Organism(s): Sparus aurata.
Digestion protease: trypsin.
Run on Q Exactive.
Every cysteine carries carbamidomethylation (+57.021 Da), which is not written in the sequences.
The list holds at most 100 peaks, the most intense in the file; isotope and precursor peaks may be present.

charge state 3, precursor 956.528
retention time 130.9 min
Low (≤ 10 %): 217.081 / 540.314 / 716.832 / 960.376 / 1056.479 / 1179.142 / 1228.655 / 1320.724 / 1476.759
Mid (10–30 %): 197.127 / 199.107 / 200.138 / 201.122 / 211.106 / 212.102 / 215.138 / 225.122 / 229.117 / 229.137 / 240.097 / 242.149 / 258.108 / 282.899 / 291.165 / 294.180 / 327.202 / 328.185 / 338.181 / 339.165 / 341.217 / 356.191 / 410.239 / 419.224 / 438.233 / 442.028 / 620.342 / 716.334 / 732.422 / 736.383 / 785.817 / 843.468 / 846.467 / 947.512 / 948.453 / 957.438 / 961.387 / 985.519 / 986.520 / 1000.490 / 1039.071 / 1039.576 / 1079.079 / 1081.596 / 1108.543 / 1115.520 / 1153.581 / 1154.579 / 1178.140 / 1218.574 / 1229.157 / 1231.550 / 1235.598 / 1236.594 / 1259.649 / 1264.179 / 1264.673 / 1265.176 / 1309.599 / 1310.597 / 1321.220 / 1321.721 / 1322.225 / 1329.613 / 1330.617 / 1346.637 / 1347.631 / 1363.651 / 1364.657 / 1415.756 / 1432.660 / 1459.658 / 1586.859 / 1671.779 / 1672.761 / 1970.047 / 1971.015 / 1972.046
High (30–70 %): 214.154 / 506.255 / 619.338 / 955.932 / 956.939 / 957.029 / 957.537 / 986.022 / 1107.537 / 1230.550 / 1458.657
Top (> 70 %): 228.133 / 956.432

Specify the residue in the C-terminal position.
K, that is, lysine.

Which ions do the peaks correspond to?
291.165 y3 +GSK, 419.224 y4 +Q, 506.255 y5 +S, 619.338 y6 +L, 732.422 y7 +I, 846.467 y8 +N, 947.512 y9 +T, 1107.537 y10 +C, 1235.598 y11 +Q, 1363.651 y12 +Q, 1970.047 y18, 985.519 y18++, 1178.140 y22++, 1228.655 y23++ +T, 1264.179 y24++ +A, 1320.724 y25++ +L, 228.133 b2 +VQ, 341.217 b3 +L, 1218.574 y11-NH3, 1346.637 y12-NH3, 211.106 b2-NH3, 200.138 a2, 294.180 internal-PPV, 229.137 b2 iso1, 620.342 y6 iso1, 986.022 y18++ iso1, 986.520 y18++ iso2, 1108.543 y10 iso1, 1229.157 y23++ iso1, 1236.594 y11 iso1, 1264.673 y24++ iso1, 1265.176 y24++ iso2, 1321.220 y25++ iso1, 1321.721 y25++ iso2, 1322.225 y25++ iso3, 1347.631 y12-NH3 iso1, 1364.657 y12 iso1

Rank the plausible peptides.
1. VQLATSLGKPPVSLLQQCTNILSQGSK (0.99)

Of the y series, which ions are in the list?
y3, y4, y5, y6, y7, y8, y9, y10, y11, y12, y18, y22, y23, y24 and y25.

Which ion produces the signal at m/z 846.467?
The peak at m/z 846.467 comes from y8, that is, the last 8 residues (NILSQGSK), charge 1+.

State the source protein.
General vesicular transport factor p115 (USO1, A0A671WMY0), residues 481 to 507.

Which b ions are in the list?
b2 and b3.